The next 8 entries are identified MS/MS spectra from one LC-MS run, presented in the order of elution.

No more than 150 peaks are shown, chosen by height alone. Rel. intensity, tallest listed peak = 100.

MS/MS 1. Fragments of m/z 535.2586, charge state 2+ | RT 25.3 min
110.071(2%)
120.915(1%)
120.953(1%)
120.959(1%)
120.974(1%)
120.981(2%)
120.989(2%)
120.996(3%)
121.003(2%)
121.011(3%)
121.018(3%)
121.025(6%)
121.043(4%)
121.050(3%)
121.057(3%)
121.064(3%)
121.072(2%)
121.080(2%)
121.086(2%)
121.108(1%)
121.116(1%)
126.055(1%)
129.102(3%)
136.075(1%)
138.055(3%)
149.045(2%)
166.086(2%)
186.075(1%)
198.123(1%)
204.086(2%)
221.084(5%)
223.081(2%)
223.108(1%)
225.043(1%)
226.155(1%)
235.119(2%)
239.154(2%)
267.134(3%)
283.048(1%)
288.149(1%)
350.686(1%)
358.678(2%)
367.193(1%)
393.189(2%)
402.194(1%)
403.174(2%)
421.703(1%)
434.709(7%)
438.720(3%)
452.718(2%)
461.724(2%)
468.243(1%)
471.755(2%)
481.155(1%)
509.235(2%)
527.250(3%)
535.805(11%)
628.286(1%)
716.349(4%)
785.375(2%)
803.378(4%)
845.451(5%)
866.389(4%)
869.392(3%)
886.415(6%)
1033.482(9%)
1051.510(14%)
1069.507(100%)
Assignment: RMDKNASTF (90%)
Calculated monoisotopic mass: 1068.5022 Da
Precursor error: +0.4 ppm
Share of listed intensity explained: 47%
Marked peaks: 166.086 y1, 267.134 y2, 288.149 b2, 358.678 b6^2, 393.189 b7-H2O^2, 402.194 b7^2, 403.174 b3, 452.718 b8^2, 628.286 b5-NH3, 716.349 b6, 785.375 b7-H2O, 803.378 b7, 886.415 b8-H2O, 1069.507 precursor

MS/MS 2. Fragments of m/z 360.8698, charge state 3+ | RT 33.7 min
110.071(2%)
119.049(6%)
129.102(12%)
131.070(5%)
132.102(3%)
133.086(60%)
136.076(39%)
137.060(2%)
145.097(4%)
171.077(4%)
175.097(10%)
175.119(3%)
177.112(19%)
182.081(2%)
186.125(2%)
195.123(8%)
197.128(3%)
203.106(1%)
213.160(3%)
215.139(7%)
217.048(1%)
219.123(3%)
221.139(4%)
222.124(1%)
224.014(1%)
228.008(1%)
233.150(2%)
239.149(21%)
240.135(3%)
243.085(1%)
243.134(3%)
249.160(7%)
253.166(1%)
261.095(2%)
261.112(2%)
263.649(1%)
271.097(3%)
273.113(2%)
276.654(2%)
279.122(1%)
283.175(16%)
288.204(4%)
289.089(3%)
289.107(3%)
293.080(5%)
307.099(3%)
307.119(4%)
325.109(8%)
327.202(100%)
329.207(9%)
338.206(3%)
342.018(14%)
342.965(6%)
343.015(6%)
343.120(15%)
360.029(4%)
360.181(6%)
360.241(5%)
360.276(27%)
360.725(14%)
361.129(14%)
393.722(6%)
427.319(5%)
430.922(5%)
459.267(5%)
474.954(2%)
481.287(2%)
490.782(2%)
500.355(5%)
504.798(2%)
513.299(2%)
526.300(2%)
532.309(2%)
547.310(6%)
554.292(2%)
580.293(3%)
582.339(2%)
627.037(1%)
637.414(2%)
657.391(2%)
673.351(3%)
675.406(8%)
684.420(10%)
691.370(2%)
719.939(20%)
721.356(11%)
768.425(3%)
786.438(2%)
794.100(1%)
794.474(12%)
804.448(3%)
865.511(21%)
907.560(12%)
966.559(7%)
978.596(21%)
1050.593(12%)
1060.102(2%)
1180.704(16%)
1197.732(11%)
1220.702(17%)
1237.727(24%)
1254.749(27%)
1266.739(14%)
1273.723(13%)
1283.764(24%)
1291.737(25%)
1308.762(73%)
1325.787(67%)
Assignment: YLEKGKETL (90%)
Calculated monoisotopic mass: 1079.5863 Da
Precursor error: +1.2 ppm
Share of listed intensity explained: 9%
Marked peaks: 132.102 y1, 136.076 immonium Y, 215.139 y2-H2O, 233.150 y2, 249.160 a2, 338.206 y6^2, 393.722 y7-H2O^2, 459.267 y8^2, 547.310 y5, 657.391 y6-H2O, 675.406 y6, 786.438 y7-H2O, 804.448 y7

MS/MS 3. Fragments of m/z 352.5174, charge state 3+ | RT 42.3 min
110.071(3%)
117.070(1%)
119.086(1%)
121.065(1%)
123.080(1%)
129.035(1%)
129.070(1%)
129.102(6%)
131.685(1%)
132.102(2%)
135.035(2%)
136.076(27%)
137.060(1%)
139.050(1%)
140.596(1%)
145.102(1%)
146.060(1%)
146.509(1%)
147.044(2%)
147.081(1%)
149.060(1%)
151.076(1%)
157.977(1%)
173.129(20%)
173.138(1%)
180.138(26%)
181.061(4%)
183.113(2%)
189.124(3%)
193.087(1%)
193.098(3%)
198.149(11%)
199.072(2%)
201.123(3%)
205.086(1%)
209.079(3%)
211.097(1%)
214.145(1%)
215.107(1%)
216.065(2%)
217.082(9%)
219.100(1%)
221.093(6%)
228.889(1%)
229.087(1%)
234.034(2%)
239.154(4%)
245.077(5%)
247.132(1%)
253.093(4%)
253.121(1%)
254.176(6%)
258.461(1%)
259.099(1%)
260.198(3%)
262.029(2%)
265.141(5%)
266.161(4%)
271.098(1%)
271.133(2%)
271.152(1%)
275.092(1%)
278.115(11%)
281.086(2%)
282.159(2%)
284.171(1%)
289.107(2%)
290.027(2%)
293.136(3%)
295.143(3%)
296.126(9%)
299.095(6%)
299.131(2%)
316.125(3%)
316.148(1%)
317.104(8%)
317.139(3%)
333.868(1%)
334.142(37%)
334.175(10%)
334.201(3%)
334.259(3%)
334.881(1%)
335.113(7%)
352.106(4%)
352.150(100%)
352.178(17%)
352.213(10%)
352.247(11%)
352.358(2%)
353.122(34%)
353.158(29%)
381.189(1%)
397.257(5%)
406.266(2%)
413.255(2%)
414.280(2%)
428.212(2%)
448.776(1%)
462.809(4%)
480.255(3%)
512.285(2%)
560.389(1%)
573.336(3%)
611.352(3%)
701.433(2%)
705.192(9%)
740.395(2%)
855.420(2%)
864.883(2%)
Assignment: SLDEVDHKI (90%)
Calculated monoisotopic mass: 1054.5295 Da
Precursor error: +0.8 ppm
Share of listed intensity explained: 8%
Marked peaks: 110.071 immonium H, 132.102 y1, 173.129 a2, 183.113 b2-H2O, 201.123 b2, 260.198 y2, 316.148 b3, 397.257 y3, 428.212 y7^2, 512.285 y4, 611.352 y5, 740.395 y6, 855.420 y7

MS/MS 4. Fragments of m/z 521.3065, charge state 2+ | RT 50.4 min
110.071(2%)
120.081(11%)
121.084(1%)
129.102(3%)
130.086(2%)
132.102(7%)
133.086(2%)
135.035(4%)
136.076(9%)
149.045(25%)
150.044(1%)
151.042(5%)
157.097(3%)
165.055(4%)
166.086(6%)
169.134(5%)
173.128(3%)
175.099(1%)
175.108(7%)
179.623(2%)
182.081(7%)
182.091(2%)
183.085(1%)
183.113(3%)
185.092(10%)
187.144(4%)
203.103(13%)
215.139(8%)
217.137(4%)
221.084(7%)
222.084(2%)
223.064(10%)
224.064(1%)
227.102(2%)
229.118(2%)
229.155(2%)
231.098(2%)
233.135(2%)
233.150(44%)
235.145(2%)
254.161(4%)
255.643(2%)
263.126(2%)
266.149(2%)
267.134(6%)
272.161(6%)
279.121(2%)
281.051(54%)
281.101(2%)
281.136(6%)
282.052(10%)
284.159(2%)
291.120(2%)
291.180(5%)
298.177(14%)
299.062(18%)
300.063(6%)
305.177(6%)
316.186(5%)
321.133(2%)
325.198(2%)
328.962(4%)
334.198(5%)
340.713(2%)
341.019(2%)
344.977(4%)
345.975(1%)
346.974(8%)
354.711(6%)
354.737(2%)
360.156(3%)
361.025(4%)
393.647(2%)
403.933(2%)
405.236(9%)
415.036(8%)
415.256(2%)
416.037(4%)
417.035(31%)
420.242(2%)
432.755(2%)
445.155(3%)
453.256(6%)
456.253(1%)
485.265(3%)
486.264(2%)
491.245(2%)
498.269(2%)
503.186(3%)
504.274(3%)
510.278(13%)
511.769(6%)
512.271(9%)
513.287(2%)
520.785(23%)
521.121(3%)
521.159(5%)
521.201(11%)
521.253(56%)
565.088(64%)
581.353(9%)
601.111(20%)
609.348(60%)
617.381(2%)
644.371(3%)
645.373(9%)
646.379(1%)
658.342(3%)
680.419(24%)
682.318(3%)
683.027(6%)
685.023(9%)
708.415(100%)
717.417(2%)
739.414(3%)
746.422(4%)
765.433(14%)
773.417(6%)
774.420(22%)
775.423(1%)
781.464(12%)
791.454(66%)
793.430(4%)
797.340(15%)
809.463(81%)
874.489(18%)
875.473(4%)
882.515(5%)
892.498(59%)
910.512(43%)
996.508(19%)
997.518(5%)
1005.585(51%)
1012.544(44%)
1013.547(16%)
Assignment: RPAQGVVTTL (99%)
Calculated monoisotopic mass: 1040.5978 Da
Precursor error: +0.6 ppm
Share of listed intensity explained: 43%
Marked peaks: 129.102 GV-CO internal, 132.102 y1, 157.097 GV internal, 175.108 TT-CO internal, 185.092 TT-H2O internal, 203.103 TT internal, 215.139 y2-H2O, 233.150 y2, 254.161 b2, 255.643 b5^2, 305.177 b6^2, 316.186 y3-H2O, 325.198 b3, 334.198 y3, 354.711 b7^2, 405.236 b8^2, 415.256 y4-H2O, 453.256 b4, 510.278 b5, 581.353 a6, 609.348 b6, 680.419 a7, 708.415 b7, 717.417 y7, 781.464 a8, 791.454 b8-H2O, 809.463 b8, 882.515 a9, 892.498 b9-H2O, 910.512 b9

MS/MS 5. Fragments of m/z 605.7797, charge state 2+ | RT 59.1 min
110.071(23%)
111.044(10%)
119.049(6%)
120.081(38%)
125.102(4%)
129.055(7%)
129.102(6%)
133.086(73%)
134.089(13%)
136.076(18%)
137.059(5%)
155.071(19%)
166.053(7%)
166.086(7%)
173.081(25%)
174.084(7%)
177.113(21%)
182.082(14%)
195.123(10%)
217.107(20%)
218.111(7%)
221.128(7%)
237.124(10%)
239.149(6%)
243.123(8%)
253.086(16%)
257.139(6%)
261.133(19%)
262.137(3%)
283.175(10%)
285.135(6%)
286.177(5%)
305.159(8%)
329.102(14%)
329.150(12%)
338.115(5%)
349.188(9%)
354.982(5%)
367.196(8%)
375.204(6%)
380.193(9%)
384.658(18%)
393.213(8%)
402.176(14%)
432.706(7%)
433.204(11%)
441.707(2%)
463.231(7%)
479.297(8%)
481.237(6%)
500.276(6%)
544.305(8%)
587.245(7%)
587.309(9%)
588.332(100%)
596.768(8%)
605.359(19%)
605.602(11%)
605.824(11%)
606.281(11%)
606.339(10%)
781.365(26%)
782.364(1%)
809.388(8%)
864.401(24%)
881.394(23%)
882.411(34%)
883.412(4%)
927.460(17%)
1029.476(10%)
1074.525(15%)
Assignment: TYHPPGQTFY (90%)
Calculated monoisotopic mass: 1209.5455 Da
Precursor error: -0.5 ppm
Share of listed intensity explained: 29%
Marked peaks: 110.071 immonium H, 120.081 immonium F, 136.076 immonium Y, 182.082 y1, 237.124 a2, 329.150 y2, 380.193 PPGQ internal, 402.176 b3, 432.706 b8-H2O^2, 433.204 b8-NH3^2, 441.707 b8^2, 596.768 precursor-H2O^2, 781.365 b7, 782.364 b7 13C, 809.388 y7, 864.401 b8-H2O, 882.411 b8, 883.412 b8 13C, 1029.476 b9

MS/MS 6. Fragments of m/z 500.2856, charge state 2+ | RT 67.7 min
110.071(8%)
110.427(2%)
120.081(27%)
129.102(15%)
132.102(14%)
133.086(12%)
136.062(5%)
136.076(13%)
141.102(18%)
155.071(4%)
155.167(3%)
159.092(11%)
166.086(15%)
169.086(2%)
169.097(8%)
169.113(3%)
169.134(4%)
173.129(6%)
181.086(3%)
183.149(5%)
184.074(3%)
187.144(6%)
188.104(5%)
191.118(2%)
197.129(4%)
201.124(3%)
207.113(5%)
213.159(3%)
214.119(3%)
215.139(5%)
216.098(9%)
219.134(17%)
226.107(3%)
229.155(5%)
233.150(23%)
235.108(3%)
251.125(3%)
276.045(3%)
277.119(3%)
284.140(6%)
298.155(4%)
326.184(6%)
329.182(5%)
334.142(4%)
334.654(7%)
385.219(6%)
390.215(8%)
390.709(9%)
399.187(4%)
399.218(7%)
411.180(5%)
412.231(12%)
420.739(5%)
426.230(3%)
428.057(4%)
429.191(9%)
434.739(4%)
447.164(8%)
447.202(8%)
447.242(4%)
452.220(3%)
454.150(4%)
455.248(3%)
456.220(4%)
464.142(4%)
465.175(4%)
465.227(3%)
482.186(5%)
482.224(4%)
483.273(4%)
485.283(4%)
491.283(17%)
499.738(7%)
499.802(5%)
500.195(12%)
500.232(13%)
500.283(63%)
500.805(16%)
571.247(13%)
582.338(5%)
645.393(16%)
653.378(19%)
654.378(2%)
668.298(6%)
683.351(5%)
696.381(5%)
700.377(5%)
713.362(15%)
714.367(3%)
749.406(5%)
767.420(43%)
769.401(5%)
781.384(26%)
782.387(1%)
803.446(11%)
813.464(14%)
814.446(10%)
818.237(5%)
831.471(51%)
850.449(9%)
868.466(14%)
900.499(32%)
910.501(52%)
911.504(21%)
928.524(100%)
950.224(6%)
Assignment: APWKAVNTL (98%)
Calculated monoisotopic mass: 998.5549 Da
Precursor error: +1.7 ppm
Share of listed intensity explained: 46%
Marked peaks: 132.102 y1, 141.102 a2, 159.092 immonium W, 169.097 b2, 188.104 NT-CO internal, 214.119 VN internal, 215.139 y2-H2O, 216.098 NT internal, 233.150 y2, 284.140 PW internal, 329.182 y3-H2O, 412.231 PWK internal, 434.739 b8^2, 483.273 b4, 485.283 WKAV internal, 491.283 precursor-H2O^2, 500.283 precursor^2, 582.338 PWKAV internal, 645.393 y6, 653.378 b6, 654.378 b6 13C, 696.381 PWKAVN internal, 749.406 b7-H2O, 767.420 b7, 813.464 y7-H2O, 814.446 y7-NH3, 831.471 y7, 850.449 b8-H2O, 868.466 b8, 928.524 y8

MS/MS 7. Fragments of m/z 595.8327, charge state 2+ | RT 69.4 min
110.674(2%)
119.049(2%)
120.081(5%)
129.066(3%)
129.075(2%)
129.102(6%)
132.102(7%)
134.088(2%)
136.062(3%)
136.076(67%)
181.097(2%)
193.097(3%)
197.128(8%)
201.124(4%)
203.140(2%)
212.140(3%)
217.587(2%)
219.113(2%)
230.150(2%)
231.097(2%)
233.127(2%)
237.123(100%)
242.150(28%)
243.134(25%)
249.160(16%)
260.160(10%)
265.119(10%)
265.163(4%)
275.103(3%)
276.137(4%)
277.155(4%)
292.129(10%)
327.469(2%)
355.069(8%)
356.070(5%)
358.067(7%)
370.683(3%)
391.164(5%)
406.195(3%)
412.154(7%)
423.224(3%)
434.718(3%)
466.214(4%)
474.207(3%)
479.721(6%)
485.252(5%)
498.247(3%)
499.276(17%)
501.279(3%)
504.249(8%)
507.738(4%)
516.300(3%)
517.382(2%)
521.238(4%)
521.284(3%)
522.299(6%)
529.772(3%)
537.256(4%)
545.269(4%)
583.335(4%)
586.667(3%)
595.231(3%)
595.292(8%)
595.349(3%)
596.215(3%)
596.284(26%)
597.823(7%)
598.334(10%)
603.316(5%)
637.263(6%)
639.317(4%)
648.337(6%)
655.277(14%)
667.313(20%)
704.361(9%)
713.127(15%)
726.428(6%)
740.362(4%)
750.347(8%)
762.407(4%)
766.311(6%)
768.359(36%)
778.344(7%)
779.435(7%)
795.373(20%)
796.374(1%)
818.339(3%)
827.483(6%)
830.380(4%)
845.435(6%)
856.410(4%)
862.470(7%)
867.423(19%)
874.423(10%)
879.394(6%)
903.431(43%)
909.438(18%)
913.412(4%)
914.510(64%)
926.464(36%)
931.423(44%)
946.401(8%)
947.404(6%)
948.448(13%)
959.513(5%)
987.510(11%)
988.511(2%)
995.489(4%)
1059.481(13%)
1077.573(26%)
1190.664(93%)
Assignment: IYSTKLYRF (99%)
Calculated monoisotopic mass: 1189.6495 Da
Precursor error: +1.1 ppm
Share of listed intensity explained: 26%
Marked peaks: 120.081 immonium F, 136.076 immonium Y, 249.160 a2, 277.155 b2, 485.252 y3, 598.334 y4, 726.428 y5, 827.483 y6, 914.510 y7, 1077.573 y8, 1190.664 precursor
Further peaks fit a co-eluting peptide: TYM(ox)KDLYQL/2 at m/z 595.79, with 132.102 y1, 260.160 y2, 265.119 b2, 412.154 b3, 423.224 y3, 655.277 b5, 768.359 b6, 779.435 y6, 926.464 y7, 931.423 b7, 1059.481 b8

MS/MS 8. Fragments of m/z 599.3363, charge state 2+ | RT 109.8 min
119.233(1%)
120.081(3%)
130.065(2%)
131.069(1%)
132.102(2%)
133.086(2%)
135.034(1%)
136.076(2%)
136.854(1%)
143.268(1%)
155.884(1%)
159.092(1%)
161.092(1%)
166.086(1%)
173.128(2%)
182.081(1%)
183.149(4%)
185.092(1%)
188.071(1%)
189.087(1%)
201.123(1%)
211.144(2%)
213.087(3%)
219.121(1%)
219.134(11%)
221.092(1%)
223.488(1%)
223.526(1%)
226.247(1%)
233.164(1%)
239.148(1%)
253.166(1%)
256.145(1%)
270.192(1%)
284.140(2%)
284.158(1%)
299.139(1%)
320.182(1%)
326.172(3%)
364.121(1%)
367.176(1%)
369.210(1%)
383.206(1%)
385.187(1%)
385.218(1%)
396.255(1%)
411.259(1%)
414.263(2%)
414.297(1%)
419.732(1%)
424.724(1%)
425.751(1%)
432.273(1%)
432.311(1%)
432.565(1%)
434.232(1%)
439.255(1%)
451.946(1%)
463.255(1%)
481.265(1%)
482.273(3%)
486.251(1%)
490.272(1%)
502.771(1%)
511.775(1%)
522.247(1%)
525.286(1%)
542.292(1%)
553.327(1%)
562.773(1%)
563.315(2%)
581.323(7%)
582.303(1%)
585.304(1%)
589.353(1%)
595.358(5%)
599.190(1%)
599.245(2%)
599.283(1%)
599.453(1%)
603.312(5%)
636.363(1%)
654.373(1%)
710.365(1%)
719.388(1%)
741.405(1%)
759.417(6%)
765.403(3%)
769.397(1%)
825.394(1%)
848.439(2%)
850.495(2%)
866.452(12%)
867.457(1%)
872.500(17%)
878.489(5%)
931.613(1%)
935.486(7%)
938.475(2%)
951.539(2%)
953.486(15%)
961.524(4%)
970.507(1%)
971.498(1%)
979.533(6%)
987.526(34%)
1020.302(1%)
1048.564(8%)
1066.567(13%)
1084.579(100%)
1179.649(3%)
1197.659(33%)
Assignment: LPDLRPWTSL (99%)
Calculated monoisotopic mass: 1196.6554 Da
Precursor error: +2.2 ppm
Share of listed intensity explained: 73%
Marked peaks: 132.102 y1, 159.092 immonium W, 161.092 TS-CO internal, 183.149 a2, 185.092 PD-CO internal, 189.087 TS internal, 201.123 y2-H2O, 211.144 b2, 213.087 PD internal, 219.134 y2, 256.145 PW-CO internal, 270.192 LR internal, 284.140 PW internal, 320.182 y3, 326.172 b3, 367.176 PWT-H2O internal, 385.187 PWT internal, 385.218 DLR internal, 411.259 a4, 439.255 b4, 481.265 b8-H2O^2, 482.273 PDLR internal, 490.272 b8^2, 553.327 LRPW internal, 585.304 y5-H2O, 595.358 b5, 603.312 y5, 741.405 y6-H2O, 759.417 y6, 765.403 PDLRPW internal, 850.495 a7, 872.500 y7, 878.489 b7, 951.539 a8, 961.524 b8-H2O, 970.507 y8-NH3, 979.533 b8, 987.526 y8, 1048.564 b9-H2O, 1066.567 b9, 1084.579 y9, 1197.659 precursor

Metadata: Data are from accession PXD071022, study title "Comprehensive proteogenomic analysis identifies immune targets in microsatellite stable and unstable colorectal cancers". Origin (species): Homo sapiens. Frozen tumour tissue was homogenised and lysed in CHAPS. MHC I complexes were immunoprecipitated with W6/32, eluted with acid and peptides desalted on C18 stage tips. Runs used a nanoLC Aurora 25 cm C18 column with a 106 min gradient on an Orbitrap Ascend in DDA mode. The sample: material: primary tumor tissue (colon); clinical group: mucinous adenocarcinoma; extract: HLA class I peptides (W6/32 immunoprecipitation). No protease was used to prepare these peptides. MS used: Orbitrap Ascend.